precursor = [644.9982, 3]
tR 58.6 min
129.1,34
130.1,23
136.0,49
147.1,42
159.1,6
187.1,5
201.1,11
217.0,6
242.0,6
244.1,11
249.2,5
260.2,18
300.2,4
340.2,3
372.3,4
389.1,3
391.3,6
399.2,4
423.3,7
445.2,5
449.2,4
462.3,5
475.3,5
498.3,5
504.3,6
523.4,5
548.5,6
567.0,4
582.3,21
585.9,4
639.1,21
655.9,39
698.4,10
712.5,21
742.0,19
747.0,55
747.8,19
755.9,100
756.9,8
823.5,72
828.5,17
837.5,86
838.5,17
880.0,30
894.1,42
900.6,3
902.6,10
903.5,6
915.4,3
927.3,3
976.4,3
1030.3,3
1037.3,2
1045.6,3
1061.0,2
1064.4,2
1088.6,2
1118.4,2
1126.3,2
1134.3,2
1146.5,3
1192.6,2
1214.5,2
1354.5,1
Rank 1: RYEGGREVSEFLSYLK (prob. 99%)
Formula: C87H133N23O27
Theoretical neutral mass: 1931.9741 Da
Mass error: -0.7 ppm
Intensity explained: 64%
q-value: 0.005
From protein: Protein disulfide-isomerase (pdia3.S, Q7ZWU3)
Protein positions: 463-478
Species: Xenopus laevis
Measured neutral mass: 1931.973 Da
Order not fixed by the main ion series: R1-E3, G4-R6, E7-E10
Annotation:
* 755.9 = b13^2
* 837.5 = b14^2
* 747.0 = b13-H2O^2
* 136.0 = imm. Y
* 147.1 = y1
* 894.1 = b15^2
* 655.9 = b11^2
* 129.1 = a1 or y1-H2O
* 880.0 = y15-H2O^2
* 712.5 = b12^2
* 639.1 = precursor-H2O^3
* 582.3 = b10^2
* 260.2 = y2
* 828.5 = b14-H2O^2
* 423.3 = y3
* 449.2 = b3
* 1146.5 = b10-NH3
* 1214.5 = y10

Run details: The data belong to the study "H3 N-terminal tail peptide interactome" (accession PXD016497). The sample was prepared from Xenopus laevis. The study asks why the histone variant H3.3, and in particular its serine 31, is required for Xenopus gastrulation. Biotinylated H3.3 N-terminal tail peptides (wild type, S31A, phospho-mimic S31D) were used as baits in pull-downs from interphase or mitotic Xenopus egg extracts to identify proteins attracted or repelled by the S31 change. Sample details: material: egg extract; extract: biotinylated H3.3 N-terminal tail peptide pull-down, streptavidin beads. Enzymatic digestion was performed using trypsin. MS/MS on Orbitrap Fusion, fragmentation by HCD. Fragments were measured at unit resolution, so match them within 0.5 m/z.